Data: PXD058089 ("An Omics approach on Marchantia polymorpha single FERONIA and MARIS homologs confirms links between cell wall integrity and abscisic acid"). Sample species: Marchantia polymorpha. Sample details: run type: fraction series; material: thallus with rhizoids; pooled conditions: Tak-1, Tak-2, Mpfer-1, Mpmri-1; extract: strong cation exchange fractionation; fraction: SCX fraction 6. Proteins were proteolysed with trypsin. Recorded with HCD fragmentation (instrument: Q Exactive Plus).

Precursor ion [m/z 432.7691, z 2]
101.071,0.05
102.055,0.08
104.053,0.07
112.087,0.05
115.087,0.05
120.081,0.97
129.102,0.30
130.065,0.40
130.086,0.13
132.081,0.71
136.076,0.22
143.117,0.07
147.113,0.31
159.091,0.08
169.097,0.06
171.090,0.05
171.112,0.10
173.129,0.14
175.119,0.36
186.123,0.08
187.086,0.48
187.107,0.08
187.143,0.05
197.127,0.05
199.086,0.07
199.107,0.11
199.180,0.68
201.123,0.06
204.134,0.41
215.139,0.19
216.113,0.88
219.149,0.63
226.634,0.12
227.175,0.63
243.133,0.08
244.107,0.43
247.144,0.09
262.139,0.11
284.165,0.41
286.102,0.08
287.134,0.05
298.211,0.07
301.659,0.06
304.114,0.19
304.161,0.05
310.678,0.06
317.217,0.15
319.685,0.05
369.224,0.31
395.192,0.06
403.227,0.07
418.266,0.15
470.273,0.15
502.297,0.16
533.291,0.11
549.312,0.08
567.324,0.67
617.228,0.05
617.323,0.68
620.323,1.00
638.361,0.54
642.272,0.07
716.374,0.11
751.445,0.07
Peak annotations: {"175.119": "y1+", "369.224": "y3+", "470.273": "y4+", "567.324": "y5+", "284.165": "y5++", "638.361": "y6+", "319.685": "y6++", "751.445": "y7+", "227.175": "b2+", "298.211": "b3+", "226.634": "y4-H2O++", "549.312": "y5-H2O+", "310.678": "y6-H2O++", "199.180": "a2+", "112.087": "imm R-NH3"}
Interpretation: LLAPTPPR
Confidence: 99%
PTMs: none
Theoretical neutral mass: 863.5229 Da
Share of listed intensity explained: 29%
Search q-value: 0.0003
Residues whose order the peaks leave open: none